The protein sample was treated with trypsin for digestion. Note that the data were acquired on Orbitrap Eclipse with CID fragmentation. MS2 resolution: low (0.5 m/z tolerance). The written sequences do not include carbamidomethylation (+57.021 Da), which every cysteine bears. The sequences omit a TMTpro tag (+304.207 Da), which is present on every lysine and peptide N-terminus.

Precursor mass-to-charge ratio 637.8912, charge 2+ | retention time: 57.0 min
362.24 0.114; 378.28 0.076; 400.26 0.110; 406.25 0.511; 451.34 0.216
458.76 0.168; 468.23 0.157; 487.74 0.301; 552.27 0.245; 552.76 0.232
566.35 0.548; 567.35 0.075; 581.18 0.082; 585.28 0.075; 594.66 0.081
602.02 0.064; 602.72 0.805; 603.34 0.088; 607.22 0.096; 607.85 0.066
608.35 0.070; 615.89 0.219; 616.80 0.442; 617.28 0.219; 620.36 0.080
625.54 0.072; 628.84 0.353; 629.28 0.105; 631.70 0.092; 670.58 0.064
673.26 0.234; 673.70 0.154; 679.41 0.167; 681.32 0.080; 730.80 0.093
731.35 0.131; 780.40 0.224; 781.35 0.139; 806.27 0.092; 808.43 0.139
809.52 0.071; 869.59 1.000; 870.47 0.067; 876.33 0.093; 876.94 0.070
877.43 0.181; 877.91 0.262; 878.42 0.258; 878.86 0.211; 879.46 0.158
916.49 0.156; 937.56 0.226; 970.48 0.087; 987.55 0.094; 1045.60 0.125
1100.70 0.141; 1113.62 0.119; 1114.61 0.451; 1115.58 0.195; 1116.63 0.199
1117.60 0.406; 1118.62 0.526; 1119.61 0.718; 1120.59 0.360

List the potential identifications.
TPAVSGVAIR 99%

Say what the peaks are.
y6 (602.72), y9 (869.59), b1 (406.25), b4 (673.26), b7 (916.49), b8 (987.55), b9 (1100.70), y6-NH3 (585.28), a1 (378.28), precursor-H2O^2+ (628.84), y9 isotope (870.47)

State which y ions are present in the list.
y6 and y9.

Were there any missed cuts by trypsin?
Missed sites: 0.